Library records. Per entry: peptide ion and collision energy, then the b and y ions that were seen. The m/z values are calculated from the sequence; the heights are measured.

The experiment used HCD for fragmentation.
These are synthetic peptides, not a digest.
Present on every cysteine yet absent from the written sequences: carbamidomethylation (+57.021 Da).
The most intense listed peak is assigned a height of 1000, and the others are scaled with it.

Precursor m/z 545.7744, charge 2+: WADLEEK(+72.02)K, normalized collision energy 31
[147.113,934] "y1"|[258.124,634] "b2"|[347.229,550] "y2"|[373.151,201] "b3"|[476.271,240] "y3"
[605.314,151] "y4"|[718.398,441] "y5"|[744.320,10] "b6"|[833.425,1000] "y6"|[904.462,686] "y7"
[944.436,27] "b7"

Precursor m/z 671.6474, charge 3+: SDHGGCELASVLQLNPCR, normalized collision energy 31
[168.078,8] "y2²⁺"|[175.119,1000] "y1"|[203.066,93] "b2"|[216.605,31] "y3²⁺"|[330.168,274] "y5²⁺"
[340.125,42] "b3"|[372.124,138] "b7²⁺"|[397.147,64] "b4"|[428.666,139] "b8²⁺"|[432.202,468] "y3"
[454.168,55] "b5"|[464.185,53] "b9²⁺"|[507.701,27] "b10²⁺"|[546.245,961] "y4"|[557.235,51] "b11²⁺"
[613.777,25] "b12²⁺"|[659.329,404] "y5"|[734.348,48] "b14²⁺"|[743.241,136] "b7"|[780.387,21] "y13²⁺"
[787.388,508] "y6"|[808.898,62] "y14²⁺"|[856.325,142] "b8"|[900.472,389] "y7"|[927.362,147] "b9"
[1014.395,88] "b10"|[1086.572,74] "y9"|[1113.463,173] "b11"|[1157.609,114] "y10"|[1226.547,65] "b12"
[1354.606,16] "b13"

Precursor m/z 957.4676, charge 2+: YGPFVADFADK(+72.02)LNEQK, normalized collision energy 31
[147.113,1000] "y1"|[221.092,26] "b2"|[275.171,249] "y2"|[318.145,258] "b3"|[404.214,114] "y3"
[465.213,472] "b4"|[509.264,177] "y8²⁺"|[518.257,501] "y4"|[564.282,148] "b5"|[582.798,34] "y9²⁺"
[631.341,712] "y5"|[635.319,131] "b6"|[640.312,51] "y10²⁺"|[642.301,305] "b11²⁺"|[725.365,45] "y12²⁺"
[750.346,298] "b7"|[831.457,374] "y6"|[847.425,403] "y14²⁺"|[946.484,366] "y7"|[968.451,84] "b9"
[1017.521,189] "y8"|[1164.589,403] "y9"|[1279.616,243] "y10"|[1350.654,797] "y11"|[1449.722,445] "y12"
[1596.790,34] "y13"